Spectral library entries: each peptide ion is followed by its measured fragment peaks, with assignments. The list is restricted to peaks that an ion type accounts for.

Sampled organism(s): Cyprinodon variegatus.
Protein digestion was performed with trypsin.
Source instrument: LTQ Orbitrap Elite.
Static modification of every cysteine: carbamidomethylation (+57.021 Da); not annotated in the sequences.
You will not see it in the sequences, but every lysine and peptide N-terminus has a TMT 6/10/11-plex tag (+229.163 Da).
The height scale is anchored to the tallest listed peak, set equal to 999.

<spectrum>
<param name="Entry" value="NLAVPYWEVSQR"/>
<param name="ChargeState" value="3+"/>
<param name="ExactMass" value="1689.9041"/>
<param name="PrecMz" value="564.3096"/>
<mz>528.334 457.297 627.402 344.213 159.092 804.400 618.321 233.128 489.278 429.303 967.460 1064.513 175.119 500.339 230.170 316.129 599.408 136.076 390.210 261.123 373.183 216.098 350.150 322.155 576.246 887.514 201.123 286.151 303.178 316.219 158.092 447.202 479.191 600.310 288.135 786.383 229.119 787.376 101.071 511.308</mz>
<rel>999 662 478 359 356 348 258 212 209 175 166 159 149 135 125 91 86 83 81 79 77 63 60 57 49 40 40 39 36 36 35 30 27 27 26 17 15 15 14 13</rel>
<annotation>"b3" "b2" "b4" "b1" "imm(W)" "y6" "y5" "int PY-CO" "y4" "a2" "y7" "y8" "y1" "a3" "cleaved tag" "int WE" "a4" "imm(Y)" "y3" "int PY" "y3-NH3" "int SQ" "int YW" "int YW-CO" "int PYWE" "b6" "int EV-CO" "y2-NH3" "y2" "a1" "y1-NH3" "int PYW" "int YWE" "y5-H2O" "int WE-CO" "y6-H2O" "int EV" "y6-NH3" "imm(Q)" "b3-NH3"</annotation>
</spectrum>
Assignment confidence: very strong

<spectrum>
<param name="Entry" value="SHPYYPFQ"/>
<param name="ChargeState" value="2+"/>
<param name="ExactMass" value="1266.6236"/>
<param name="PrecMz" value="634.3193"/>
<mz>454.261 686.384 230.170 426.266 317.203 294.144 147.077 714.377 436.251 136.076 849.444 110.071 120.081 289.207 357.692 551.313 391.197 877.441 101.070 277.118</mz>
<rel>999 766 256 251 239 181 171 158 133 108 97 84 59 58 50 48 41 28 16 16</rel>
<annotation>"b2" "a4" "cleaved tag" "a2" "b1" "y2" "y1" "b4" "b2-H2O" "imm(Y)" "a5" "imm(H)" "imm(F)" "a1" "b4²⁺" "b3" "y3" "b5" "imm(Q)" "y2-NH3"</annotation>
</spectrum>
Assignment confidence: very strong